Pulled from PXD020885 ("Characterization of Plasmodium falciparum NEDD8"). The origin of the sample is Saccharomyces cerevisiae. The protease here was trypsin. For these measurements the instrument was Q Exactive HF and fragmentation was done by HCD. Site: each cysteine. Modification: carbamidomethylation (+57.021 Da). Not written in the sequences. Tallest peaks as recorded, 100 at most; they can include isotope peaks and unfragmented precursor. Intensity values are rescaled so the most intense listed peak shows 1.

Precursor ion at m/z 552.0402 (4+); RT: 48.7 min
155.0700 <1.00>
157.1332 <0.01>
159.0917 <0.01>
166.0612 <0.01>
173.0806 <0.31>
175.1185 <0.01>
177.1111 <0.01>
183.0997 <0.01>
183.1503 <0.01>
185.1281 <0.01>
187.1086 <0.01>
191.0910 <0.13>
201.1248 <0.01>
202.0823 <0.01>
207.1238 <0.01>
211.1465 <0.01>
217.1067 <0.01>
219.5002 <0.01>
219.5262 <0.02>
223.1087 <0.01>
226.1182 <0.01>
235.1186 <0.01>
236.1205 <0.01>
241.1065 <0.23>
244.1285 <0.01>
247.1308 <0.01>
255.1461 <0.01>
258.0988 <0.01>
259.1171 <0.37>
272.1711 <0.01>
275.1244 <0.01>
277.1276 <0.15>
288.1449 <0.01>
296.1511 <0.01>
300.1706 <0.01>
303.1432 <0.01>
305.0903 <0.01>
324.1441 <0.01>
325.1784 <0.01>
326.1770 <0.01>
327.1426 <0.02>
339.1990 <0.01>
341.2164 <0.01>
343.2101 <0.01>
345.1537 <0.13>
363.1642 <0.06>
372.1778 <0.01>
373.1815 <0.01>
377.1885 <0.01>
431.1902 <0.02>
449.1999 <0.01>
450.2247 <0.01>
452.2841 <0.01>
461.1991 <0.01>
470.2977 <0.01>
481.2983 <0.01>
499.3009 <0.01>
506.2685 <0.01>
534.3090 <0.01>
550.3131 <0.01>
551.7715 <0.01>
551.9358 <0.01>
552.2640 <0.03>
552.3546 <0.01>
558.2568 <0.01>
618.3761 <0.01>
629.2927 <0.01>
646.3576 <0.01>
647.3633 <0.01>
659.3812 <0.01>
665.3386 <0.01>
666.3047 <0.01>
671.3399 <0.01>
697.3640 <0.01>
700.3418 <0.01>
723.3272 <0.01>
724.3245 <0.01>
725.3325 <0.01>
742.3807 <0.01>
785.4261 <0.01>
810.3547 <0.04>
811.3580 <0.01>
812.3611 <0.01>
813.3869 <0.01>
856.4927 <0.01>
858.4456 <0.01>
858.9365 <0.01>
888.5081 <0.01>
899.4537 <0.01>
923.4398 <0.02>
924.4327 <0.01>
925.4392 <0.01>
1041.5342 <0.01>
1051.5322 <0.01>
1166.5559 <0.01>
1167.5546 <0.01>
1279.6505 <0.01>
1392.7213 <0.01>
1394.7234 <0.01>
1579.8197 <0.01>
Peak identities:
175.1185,y1 +R
272.1711,y2 +P
343.2101,y3 +A
506.2685,y4 +Y
666.3047,y5 +C
723.3272,y6 +G
810.3547,y7 +S
923.4398,y8 +L
1051.5322,y9 +K
1166.5559,y10 +D
1279.6505,y11 +L
1392.7213,y12 +L
858.4456,y14^2+ +HW
185.1281,b2 +LA
255.1461,y2-NH3
326.1770,y3-NH3
157.1332,a2
159.0917,immonium W
724.3245,y6 iso1
725.3325,y6 iso2
811.3580,y7 iso1
812.3611,y7 iso2
1167.5546,y10 iso1
Top candidate: LAAPHHWLLDKLSGCYAPR 0.60
Neutral mass: 2204.132 Da